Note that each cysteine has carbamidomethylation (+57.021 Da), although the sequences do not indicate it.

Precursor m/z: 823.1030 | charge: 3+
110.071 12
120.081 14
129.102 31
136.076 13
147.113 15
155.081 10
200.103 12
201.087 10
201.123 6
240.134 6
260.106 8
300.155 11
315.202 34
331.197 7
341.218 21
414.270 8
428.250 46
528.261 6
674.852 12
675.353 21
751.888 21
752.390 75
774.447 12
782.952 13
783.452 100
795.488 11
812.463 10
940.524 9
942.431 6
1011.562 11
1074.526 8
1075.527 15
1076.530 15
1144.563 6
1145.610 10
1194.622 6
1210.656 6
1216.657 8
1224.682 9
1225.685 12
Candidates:
  MQGSITTPGSIALAQAQAQAQVPAK - fairly confident
Modifications: none; Monoisotopic mass: 2466.2901 Da; Mass error: -1.2 ppm; Backbone bonds with an ion: 9 of 24; Protein match: CCR4-NOT transcription complex subunit 1 (CNOT1, A5YKK6); Protein positions: 1005-1029; Taxon: Homo sapiens; Precursor neutral mass: 2466.287 Da; Order not shown by the fragments: M1-Q2, G3-A12, A14-Q15, A18-Q21, P23-A24
Identified fragments: y1 147.113; y3 315.202; y4 414.270; y8 812.463; y9 940.524; y10 1011.562; y12 1210.656; b2 260.106; b12 1144.563; y1-H2O 129.102; y2-NH3 201.123; b10-H2O 942.431

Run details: The sample analysed here came from Homo sapiens. The study asks how cells balance plasma membrane budding and late endosome fusion in extracellular vesicle release, following up a CRISPRa screen that identified MARCKSL1 as a regulator of CD63 surface display. These runs are gel bands from TurboID proximity biotinylation pull-downs used to find MARCKSL1 interaction partners in human cells. Proteolysis: trypsin. Ion dissociation was performed by HCD.